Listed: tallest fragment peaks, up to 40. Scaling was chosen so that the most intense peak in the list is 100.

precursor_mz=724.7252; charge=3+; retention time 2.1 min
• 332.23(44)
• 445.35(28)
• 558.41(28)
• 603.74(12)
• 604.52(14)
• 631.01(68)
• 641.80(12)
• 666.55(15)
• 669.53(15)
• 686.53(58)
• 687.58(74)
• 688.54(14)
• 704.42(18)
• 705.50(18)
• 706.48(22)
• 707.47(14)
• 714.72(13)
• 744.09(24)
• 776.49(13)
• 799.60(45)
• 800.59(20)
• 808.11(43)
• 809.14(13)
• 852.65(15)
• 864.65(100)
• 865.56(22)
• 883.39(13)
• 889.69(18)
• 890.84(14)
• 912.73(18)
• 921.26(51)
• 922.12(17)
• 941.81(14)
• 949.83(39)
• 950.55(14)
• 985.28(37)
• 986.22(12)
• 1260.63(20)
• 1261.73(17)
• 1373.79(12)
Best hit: [+26.0157]-TYDIYHGALAELIQLLGAGK
Reliability: 0.30
Peaks accounted for: 332.23 = y4, 445.35 = y5, 558.41 = y6, 604.52 = y12-H2O^2+, 631.01 = b11^2+, 686.53 = y7, 687.58 = b12^2+, 744.09 = b13^2+, 799.60 = y8, 800.59 = y8 13C, 808.11 = b14^2+, 864.65 = b15^2+, 912.73 = y9, 921.26 = b16^2+, 941.81 = y18^2+, 949.83 = b17^2+, 985.28 = b18^2+, 1260.63 = b11, 1261.73 = b11 13C, 1373.79 = b12

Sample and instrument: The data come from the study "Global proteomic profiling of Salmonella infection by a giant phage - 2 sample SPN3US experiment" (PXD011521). Proteins were digested with trypsin. The instrument in this experiment was LTQ Orbitrap Velos. Low-resolution MS/MS; allow 0.5 m/z on fragment masses.